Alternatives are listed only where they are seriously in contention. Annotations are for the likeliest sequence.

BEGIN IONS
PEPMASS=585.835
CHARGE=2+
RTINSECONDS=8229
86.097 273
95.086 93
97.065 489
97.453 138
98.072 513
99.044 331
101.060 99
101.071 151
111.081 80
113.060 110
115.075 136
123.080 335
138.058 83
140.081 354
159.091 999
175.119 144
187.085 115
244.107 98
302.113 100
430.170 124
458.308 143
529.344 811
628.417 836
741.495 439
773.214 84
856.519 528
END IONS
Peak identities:
175.119 y1+ +R
458.308 y4+ +ALV
529.344 y5+ +A
628.417 y6+ +V
741.495 y7+ +L
856.519 y8+ +D
430.170 b4+
101.071 a2+
244.107 internal-GW
302.113 internal-WD
86.097 imm L/I
159.091 imm W
First choice: AGWDLVAALVR, 0.99
Mods: none | Intensity explained: 61% | Bonds covered: 6 of 10 | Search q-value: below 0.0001 | Protein match: Protein kinase domain-containing protein (CHLRE_03g204300v5, A0A2K3DZ53) | Species: Chlamydomonas reinhardtii

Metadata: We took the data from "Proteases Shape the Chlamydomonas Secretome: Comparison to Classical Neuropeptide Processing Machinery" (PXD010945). Organism(s): Chlamydomonas reinhardtii. Recorded for this sample: material: soluble secretome of mating gametes; extract: SDS-PAGE gel slice, tryptic digest. Enzyme used for proteolysis: trypsin. Instrument | Orbitrap Fusion.